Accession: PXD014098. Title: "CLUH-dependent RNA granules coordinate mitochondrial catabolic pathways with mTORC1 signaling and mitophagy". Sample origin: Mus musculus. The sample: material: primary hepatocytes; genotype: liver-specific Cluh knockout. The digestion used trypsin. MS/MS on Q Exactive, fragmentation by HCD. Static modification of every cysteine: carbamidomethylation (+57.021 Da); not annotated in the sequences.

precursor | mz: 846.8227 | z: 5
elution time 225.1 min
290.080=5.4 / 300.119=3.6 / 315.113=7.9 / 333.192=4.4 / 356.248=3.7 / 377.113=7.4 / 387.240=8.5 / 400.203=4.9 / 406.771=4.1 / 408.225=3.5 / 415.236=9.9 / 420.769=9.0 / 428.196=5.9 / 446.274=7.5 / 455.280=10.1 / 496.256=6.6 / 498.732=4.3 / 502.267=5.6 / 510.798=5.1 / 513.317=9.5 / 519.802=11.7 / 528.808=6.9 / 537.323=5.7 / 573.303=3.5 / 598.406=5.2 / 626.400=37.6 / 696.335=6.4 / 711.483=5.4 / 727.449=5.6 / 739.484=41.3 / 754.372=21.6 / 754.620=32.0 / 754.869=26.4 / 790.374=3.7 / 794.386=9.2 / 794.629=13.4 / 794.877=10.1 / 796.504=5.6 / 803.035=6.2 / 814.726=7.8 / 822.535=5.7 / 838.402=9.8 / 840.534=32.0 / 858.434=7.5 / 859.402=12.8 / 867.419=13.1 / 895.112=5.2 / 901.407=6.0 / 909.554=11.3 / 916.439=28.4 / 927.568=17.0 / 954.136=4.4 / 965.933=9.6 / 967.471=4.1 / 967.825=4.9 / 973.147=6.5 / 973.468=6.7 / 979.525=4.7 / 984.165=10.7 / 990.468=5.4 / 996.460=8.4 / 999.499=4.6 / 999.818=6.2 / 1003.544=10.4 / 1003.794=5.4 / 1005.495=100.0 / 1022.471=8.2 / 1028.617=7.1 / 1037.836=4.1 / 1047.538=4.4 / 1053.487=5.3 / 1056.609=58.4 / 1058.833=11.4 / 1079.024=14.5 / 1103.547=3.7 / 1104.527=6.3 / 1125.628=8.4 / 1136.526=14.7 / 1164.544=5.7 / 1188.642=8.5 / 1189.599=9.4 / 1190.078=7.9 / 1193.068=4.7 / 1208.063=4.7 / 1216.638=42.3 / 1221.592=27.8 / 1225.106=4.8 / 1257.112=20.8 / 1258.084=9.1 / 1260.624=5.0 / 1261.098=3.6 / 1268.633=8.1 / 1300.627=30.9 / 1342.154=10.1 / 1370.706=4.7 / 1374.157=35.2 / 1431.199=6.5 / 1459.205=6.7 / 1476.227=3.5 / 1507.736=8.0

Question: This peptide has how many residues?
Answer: A total of 37 residues.

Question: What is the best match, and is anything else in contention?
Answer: SIRGVILTSECPGIFSAGLDLLEM(+15.99)YGRNPAHYAEYWK
ID confidence: very strong

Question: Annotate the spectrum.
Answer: 290.080 = EC internal, 315.113 = CPG internal, 333.192 = y2, 377.113 = SEC internal, 415.236 = PGIF internal, 420.769 = b8^2, 428.196 = CPGI internal, 455.280 = b9-H2O^2, 496.256 = y3, 498.732 = y7^2, 502.267 = PGIFS internal, 513.317 = b5, 519.802 = b10-H2O^2, 528.808 = b10^2, 573.303 = PGIFSA internal, 598.406 = a6, 626.400 = b6, 696.335 = y5, 739.484 = b7, 814.726 = y20^3, 822.535 = b8-H2O, 838.402 = y21^3, 840.534 = b8, 859.402 = y6, 867.419 = y22^3, 901.407 = y14^2, 909.554 = b9-H2O, 916.439 = y23^3, 927.568 = b9, 954.136 = y24^3, 965.933 = y15^2, 973.147 = y25^3, 996.460 = y7, 1005.495 = y26^3, 1022.471 = y16^2, 1028.617 = a10, 1056.609 = b10, 1058.833 = y27^3, 1079.024 = y17^2, 1104.527 = y18-CH4SO^2, 1136.526 = y18^2, 1164.544 = y9, 1188.642 = a11, 1193.068 = y19^2, 1216.638 = b11, 1221.592 = y20^2, 1225.106 = y21-CH4SO^2, 1257.112 = y21^2, 1300.627 = y22^2, 1342.154 = y23-CH4SO^2, 1370.706 = b13, 1374.157 = y23^2, 1459.205 = y25^2, 1507.736 = y26^2

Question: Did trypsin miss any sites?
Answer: Missed cleavages: 2; C-terminal to R3 and R27.

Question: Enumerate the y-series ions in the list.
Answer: y2, y3, y5, y6, y7, y9, y14, y15, y16, y17, y18, y19, y20, y21, y22, y23, y24, y25, y26 and y27.

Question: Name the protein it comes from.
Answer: Enoyl-CoA delta isomerase 1, mitochondrial (Eci1, P42125), residues 77 to 113.

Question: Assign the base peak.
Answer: m/z 1005.495: y26^3, the last 26 residues (PGIFSAGLDLLEMYGRNPAHYAEYWK), charge 3+.